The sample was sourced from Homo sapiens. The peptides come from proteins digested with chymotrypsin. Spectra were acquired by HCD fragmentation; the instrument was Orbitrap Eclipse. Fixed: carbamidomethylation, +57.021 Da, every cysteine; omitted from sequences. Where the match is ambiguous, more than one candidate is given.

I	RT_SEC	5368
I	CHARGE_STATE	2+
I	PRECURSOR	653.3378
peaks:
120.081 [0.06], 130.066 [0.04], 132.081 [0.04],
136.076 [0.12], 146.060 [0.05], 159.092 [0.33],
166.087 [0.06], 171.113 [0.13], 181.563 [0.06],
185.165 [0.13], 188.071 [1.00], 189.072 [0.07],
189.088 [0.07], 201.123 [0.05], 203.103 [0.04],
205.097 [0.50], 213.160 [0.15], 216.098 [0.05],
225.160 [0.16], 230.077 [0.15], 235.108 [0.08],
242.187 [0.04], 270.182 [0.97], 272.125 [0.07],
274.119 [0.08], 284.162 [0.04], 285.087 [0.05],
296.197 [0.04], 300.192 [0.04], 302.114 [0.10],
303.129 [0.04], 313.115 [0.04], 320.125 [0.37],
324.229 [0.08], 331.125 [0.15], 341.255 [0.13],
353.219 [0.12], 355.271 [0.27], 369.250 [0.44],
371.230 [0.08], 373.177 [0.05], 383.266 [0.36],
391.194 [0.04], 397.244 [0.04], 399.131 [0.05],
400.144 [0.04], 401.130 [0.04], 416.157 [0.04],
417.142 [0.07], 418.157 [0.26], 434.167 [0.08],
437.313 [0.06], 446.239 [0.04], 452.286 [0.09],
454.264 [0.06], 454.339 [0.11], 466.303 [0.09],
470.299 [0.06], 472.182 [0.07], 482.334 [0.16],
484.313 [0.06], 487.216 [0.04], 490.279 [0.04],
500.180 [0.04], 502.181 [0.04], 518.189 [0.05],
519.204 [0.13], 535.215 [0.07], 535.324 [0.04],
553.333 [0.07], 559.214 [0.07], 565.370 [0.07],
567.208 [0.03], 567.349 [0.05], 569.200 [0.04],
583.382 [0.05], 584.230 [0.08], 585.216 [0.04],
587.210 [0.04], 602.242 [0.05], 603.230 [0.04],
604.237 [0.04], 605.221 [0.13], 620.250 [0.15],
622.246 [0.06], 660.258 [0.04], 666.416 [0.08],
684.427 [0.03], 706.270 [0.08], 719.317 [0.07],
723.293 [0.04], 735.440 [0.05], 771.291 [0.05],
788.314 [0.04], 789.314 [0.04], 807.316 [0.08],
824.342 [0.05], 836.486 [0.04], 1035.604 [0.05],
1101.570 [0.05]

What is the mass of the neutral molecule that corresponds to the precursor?
Neutral mass = 2 × (m/z − 1.00728) = 1304.661 Da.

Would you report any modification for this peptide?
None.

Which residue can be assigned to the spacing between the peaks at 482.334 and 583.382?
The interval measures 101.048 and matches threonine (T), residue mass 101.048.

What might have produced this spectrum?
  IGVIVTTSTNDW | almost certain

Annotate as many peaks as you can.
imm W at 159.092, b(2) at 171.113, y(1) at 205.097, a(3) at 242.187, b(3) at 270.182, y(2)-H2O at 302.114, internal STN at 303.129, internal TND-H2O at 313.115, y(2) at 320.125, internal TND at 331.125, a(4) at 355.271, internal GVIV at 369.250, b(4) at 383.266, y(3)-H2O at 416.157, y(3)-NH3 at 417.142, internal STND at 418.157, y(3) at 434.167, a(5) at 454.339, b(5) at 482.334, y(4)-NH3 at 518.189, y(4) at 535.215, b(6)-H2O at 565.370, b(6) at 583.382, y(5)-H2O at 604.237, y(5)-NH3 at 605.221, y(5) at 622.246, b(7)-H2O at 666.416, b(7) at 684.427, y(6)-NH3 at 706.270, y(6) at 723.293, y(7)-NH3 at 807.316, y(7) at 824.342, b(11) at 1101.570

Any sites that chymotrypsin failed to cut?
None.

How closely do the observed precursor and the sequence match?
With a calculated m/z of 653.3379, the error comes to -0.1 ppm.

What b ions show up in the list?
b2, b3, b4, b5, b6, b7 and b11.

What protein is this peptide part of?
Claudin-11 (CLDN11, O75508), residues 19 to 30.